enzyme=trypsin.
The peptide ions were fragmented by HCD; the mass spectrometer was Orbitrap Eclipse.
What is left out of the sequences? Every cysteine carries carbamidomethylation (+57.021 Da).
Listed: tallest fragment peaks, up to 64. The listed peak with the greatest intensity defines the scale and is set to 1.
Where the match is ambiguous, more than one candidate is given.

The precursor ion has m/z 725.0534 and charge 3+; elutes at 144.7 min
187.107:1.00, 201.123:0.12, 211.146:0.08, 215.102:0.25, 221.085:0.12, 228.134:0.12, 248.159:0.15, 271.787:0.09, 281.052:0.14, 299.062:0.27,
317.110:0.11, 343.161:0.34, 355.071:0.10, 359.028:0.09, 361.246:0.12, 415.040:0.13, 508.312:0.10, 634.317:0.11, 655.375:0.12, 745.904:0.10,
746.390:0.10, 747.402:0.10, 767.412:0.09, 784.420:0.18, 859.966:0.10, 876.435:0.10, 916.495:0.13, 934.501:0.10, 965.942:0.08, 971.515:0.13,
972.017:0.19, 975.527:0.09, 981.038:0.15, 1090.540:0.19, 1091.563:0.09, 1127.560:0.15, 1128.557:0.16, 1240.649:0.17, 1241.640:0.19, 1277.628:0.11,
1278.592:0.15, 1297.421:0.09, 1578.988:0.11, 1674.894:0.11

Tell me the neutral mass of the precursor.
2172.138 Da, calculated as (m/z − 1.00728) × 3.

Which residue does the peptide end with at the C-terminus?
Residue: lysine (K).

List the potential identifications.
DVQILNHILDDIEFFITK
Conf.: 99%
Other possibilities: n/a

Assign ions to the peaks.
248.159 [y(2) +TK]; 361.246 [y(3) +I]; 508.312 [y(4) +F]; 655.375 [y(5) +F]; 784.420 [y(6) +E]; 1127.560 [y(9) +DDI]; 1240.649 [y(10) +L]; 745.904 [y(12)²⁺ +HI]; 215.102 [b(2) +DV]; 343.161 [b(3) +Q]; 767.412 [y(6)-NH3]; 971.515 [y(16)-NH3²⁺]; 916.495 [b(8)-NH3]; 187.107 [a(2)]; 228.134 [VQ internal]; 972.017 [y(16)-NH3²⁺ isotope]; 1128.557 [y(9) isotope]